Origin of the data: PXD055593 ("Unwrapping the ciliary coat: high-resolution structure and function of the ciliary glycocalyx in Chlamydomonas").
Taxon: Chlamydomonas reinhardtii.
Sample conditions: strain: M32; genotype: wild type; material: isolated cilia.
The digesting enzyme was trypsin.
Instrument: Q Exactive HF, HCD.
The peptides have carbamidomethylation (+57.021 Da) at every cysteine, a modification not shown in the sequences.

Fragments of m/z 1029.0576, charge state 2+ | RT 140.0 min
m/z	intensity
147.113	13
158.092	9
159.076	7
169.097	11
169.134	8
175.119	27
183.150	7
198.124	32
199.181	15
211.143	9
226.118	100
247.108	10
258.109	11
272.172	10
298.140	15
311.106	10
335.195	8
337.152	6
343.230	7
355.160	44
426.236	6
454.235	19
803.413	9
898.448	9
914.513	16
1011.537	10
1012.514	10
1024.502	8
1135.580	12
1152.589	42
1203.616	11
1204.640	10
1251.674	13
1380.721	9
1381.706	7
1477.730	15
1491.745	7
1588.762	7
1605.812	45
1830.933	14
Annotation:
y_1 +K	147.113
y_3 +TS	335.195
y_10	1152.589
y_11 +V	1251.674
y_12 +E	1380.721
y_14 +PQ	1605.812
y_14++	803.413
y_16 +PQ	1830.933
y_4-H2O	454.235
y_10-NH3	1135.580
y_13-NH3	1491.745
y_14-NH3	1588.762
a_2	199.181
int(PQE-H2O)	337.152
int(PQE)	355.160
Best candidate: LIPQPQEVPQRPAMHTSK - probable
Modified residues: none | Chemical formula: C90H149N27O26S | Theoretical neutral mass: 2056.0888 Da | Mass error: +5.8 ppm | Protein: Uncharacterized protein (CHLRE_09g393954v5, A8J098) | Protein positions: 9-26 | Neutral mass: 2056.101 Da | Specificity: one end was not made by the enzyme | Residues the ladder does not order: P3-Q4, P5-Q6, P9-H15, T16-S17